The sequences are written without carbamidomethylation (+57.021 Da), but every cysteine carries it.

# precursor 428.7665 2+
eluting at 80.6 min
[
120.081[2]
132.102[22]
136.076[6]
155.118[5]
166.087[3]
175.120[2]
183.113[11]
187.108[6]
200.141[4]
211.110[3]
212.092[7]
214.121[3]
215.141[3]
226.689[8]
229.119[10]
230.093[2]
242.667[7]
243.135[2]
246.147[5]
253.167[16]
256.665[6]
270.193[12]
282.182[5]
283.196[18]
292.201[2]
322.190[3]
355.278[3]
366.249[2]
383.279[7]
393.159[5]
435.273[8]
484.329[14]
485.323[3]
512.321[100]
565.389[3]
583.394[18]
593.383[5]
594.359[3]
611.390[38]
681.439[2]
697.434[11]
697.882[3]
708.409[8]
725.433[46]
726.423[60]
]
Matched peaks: [(132.102, "y1"), (214.121, "VN internal"), (215.141, "LE-CO internal"), (229.119, "y2-NH3"), (243.135, "LE internal"), (246.147, "y2"), (253.167, "b2-NH3"), (256.665, "b4^2"), (270.193, "b2"), (366.249, "b3-NH3"), (383.279, "b3"), (484.329, "a4"), (512.321, "b4"), (583.394, "a5"), (593.383, "b5-H2O"), (594.359, "b5-NH3"), (611.390, "b5"), (697.434, "a6"), (708.409, "b6-NH3"), (725.433, "b6"), (726.423, "y6-NH3")]
Assignment: LRLEVNL (0.95)
Modifications: none
Chemical formula: C38H69N11O11
Precursor mass error: +0.8 ppm
Protein match: Myosin-9 (MYH9, P35579)
Location: 1556-1562

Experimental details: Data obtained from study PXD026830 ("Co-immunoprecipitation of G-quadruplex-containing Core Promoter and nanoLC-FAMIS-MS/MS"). Sample from Homo sapiens. Experimental condition: strain: HEK293T; material: nuclear extract; extract: pull-down with biotinylated G4-containing core promoter DNA; treatment: vehicle (DMSO). The enzyme used for digestion was trypsin. The measurements used Orbitrap Exploris 480 as the mass spectrometer and HCD for fragmentation.